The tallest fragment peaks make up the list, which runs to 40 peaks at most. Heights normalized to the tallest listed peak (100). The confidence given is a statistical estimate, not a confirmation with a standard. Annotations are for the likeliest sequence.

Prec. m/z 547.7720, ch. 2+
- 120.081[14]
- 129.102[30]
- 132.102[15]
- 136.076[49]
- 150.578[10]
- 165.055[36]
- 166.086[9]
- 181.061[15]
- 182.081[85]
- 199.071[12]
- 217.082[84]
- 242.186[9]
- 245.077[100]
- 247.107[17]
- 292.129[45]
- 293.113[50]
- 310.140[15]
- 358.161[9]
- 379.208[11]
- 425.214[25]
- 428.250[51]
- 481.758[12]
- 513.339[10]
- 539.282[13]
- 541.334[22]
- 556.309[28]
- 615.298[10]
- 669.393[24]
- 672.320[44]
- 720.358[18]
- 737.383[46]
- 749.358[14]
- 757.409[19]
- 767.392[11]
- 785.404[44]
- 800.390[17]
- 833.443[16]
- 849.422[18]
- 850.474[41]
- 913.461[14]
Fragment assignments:
ion	m/z
y1	182.08
y2	310.14
y6	737.38
y7	850.47
b2	245.08
b3	358.16
b5	615.30
b6	672.32
b7	785.40
b8	913.46
y2-H2O	292.13
y2-NH3	293.11
y6-NH3	720.36
y7-NH3	833.44
b7-H2O	767.39
a2	217.08
a7	757.41
IK internal	242.19
IKEG internal	428.25
imm(Y)	136.08
Peptide: DEIKEGIQY
Conf.: near certain
Elemental formula: C48H75N11O18 | Calculated mass: 1093.5292 Da | Matched intensity: 68% | Backbone bonds with an ion: 6 of 8 | From protein: Alanine--glyoxylate aminotransferase (AGXT, P21549) | Organism: Homo sapiens | Precursor neutral mass: 1093.529 Da

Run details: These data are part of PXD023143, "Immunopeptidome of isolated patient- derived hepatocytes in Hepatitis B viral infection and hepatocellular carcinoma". Material from Homo sapiens was analysed. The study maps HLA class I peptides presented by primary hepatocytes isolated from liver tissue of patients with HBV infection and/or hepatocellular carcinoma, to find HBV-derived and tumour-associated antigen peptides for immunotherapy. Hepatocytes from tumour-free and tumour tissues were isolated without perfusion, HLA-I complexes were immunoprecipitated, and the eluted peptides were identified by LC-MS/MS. The sample: extract: HLA-I bound peptides (immunoprecipitation). The workflow contained no protease digestion step. Instrument: Orbitrap Fusion Lumos (fragmentation by HCD).